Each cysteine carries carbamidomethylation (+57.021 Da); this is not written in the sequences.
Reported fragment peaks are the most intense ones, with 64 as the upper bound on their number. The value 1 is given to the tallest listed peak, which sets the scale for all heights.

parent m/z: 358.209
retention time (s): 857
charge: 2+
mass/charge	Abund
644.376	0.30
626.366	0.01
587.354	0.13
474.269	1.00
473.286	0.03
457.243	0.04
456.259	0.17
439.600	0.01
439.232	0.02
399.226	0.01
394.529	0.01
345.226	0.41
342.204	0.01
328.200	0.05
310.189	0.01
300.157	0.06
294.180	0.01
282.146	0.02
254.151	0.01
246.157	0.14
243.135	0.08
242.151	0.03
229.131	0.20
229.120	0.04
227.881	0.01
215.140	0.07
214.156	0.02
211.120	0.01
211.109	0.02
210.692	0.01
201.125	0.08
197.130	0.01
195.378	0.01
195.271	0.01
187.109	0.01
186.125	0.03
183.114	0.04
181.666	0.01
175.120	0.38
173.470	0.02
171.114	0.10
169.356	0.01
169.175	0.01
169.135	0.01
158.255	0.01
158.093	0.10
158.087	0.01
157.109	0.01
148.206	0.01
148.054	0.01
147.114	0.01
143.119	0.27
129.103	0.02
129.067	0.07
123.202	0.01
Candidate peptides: {"AGIEVAR": "99%"}
Elemental formula: C30H54N10O10
Matched intensity: 91%
From protein: Putative phosphoglucomutase (pgm, A0A6G7GY81)
Position in protein: 446-452
Protein's organism: Kuenenia stuttgartiensis
Matched peaks: y1 +R (175.120) | y2 +A (246.157) | y3 +V (345.226) | y4 +E (474.269) | y5 +I (587.354) | y5++ (294.180) | y6 +G (644.376) | b2 +AG (129.067) | b3 +I (242.151) | y1-H2O (157.109) | y1-NH3 (158.093) | y2-NH3 (229.131) | y3-NH3 (328.200) | y4-H2O (456.259) | y4-NH3 (457.243) | y6-H2O (626.366) | a3 (214.156) | int. GI-CO (143.119) | int. GI (171.114) | int. EV-CO (201.125) | int. EV-H2O (211.109) | int. IE-CO (215.140) | int. EV (229.120) | int. IE (243.135) | int. GIE-H2O (282.146) | int. GIE (300.157) | int. IEV (342.204) | int. GIEV (399.226)

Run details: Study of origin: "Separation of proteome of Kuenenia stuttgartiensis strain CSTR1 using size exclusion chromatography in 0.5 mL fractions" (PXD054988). The sample was prepared from Candidatus Kuenenia stuttgartensis. Conditions of this sample: run type: fraction series; strain: CSTR1; material: cell extract; extract: size exclusion fraction F18 (0.5 mL); fraction: F18. The enzyme used for digestion was trypsin. Fragmentation by HCD; spectra measured on Orbitrap Fusion.